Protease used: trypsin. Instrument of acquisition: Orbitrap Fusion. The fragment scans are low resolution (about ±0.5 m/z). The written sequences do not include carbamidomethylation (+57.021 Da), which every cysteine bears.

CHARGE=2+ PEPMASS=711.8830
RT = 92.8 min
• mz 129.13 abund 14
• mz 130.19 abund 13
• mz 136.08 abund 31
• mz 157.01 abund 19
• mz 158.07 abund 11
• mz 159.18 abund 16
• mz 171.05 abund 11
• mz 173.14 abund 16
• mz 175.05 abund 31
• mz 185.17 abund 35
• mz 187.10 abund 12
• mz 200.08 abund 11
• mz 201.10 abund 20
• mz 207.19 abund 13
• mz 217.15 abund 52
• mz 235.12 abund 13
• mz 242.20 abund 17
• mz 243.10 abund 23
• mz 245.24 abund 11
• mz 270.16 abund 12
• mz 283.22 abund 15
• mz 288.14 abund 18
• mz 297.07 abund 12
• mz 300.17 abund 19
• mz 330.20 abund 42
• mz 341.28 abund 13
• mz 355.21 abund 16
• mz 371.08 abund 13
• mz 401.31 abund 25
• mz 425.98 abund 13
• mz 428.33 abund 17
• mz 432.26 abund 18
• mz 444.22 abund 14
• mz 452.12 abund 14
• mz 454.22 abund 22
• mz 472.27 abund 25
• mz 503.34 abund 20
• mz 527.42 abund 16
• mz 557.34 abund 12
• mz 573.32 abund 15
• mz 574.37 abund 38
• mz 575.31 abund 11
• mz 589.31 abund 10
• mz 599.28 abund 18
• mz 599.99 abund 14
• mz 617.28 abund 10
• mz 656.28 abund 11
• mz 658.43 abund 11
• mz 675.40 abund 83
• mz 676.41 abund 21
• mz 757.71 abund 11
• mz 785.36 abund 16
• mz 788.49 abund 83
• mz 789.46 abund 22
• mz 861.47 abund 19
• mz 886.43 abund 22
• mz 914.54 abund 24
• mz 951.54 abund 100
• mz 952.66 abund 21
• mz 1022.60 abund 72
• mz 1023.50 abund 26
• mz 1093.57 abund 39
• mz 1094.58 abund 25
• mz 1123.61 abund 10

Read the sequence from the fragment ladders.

Charge 2+ and m/z 711.8830 put the neutral mass of the precursor at 1421.751 Da.

y fragments, read from the C-terminus, starting with one water and one proton (19.018):
y1 175.05: +156.03 = R
y? 432.26: +257.21 = possibly A + W, or C(+57.02) + P, or E + K/Q, or R + T
y? 503.34: +71.08 = A
y? 574.37: +71.03 = A
y? 675.40: +101.03 = T
y? 788.49: +113.09 = L/I
y? 951.54: +163.05 = Y
y? 1022.60: +71.06 = A
y? 1093.57: +70.97 = A
Beyond the last y ion, up to the whole peptide (MH+): 329.19 = an unresolved gap

Reading the b ions from the N-terminus, with a proton (1.007) as the start:
b2 217.15: +216.14 = possibly D + T, or E + S
b3 330.20: +113.05 = L/I
b4 401.31: +71.11 = A
b5 472.27: +70.96 = A

Combined: <216.14>LAAYLTAA<257.21>R. These steps give only the mass of each gap. Any L could be I.

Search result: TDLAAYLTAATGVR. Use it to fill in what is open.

- TD: calculated 216.075, observed 216.14
- TGV: calculated 257.138, observed 257.21
The peptide's calculated mass is 1421.751 Da.

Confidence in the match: very strong
Fragment ions: {"imm. Y": 136.08, "y1": 175.05, "b2": 217.15, "b3": 330.20, "b4": 401.31, "y4": 432.26, "a5": 444.22, "b5-H2O": 454.22, "b5": 472.27, "y5": 503.34, "y6-NH3": 557.34, "y6": 574.37, "y6 isotope": 575.31, "b6-H2O": 617.28, "y7-NH3": 658.43, "y7": 675.40, "y7 isotope": 676.41, "y8": 788.49, "y8 isotope": 789.46, "y9": 951.54, "y9 isotope": 952.66, "y10": 1022.60, "y10 isotope": 1023.50, "y11": 1093.57, "y11 isotope": 1094.58}